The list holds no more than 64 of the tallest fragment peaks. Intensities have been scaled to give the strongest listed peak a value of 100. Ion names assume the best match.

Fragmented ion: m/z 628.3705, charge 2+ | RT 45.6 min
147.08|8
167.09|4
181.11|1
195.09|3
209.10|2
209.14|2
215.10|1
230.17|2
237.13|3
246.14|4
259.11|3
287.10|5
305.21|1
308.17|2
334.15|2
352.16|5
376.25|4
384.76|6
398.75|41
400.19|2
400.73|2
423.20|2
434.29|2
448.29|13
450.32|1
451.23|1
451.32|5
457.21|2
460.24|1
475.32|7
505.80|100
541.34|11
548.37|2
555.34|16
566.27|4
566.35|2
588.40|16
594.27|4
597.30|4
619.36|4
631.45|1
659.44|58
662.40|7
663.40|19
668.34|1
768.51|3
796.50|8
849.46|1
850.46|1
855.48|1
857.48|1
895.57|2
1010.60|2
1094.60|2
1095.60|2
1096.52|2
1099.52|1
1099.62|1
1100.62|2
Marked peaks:
ion	m/z
y1	147.08
internal AH-CO	181.11
internal AH	209.10
internal HV-CO	209.14
internal VD	215.10
internal HV	237.13
y2	246.14
tag ion	305.21
internal AHV	308.17
internal HVD	352.16
b1	376.25
b5^2+	398.75
internal AHVD	423.20
b6^2+	448.29
internal HVDV	451.23
y4	460.24
b2	475.32
b7^2+	505.80
b8^2+	555.34
b3	588.40
y5	597.30
precursor-H2O^2+	619.36
a4	631.45
b4	659.44
y6	668.34
a5	768.51
b5	796.50
b6	895.57
b7	1010.60
Interpretation: (tmtpro)-AVLAHVDVQ (high, 99%)
Molecular formula: C50[13C]7H95N13[15N]2O16
Calculated mass: 1254.7257 Da
Error: +0.6 ppm
Intensity explained: 75%
Bonds covered: 8 of 8
Taxon: Mus musculus
Neutral mass: 1254.726 Da
Peptide ends: one end was not made by the enzyme
Residues whose order the peaks leave open: none

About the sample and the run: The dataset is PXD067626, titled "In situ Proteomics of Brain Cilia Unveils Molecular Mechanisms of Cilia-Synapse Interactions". Organism(s): Mus musculus. Digestion enzyme: trypsin. Spectra were acquired by HCD fragmentation.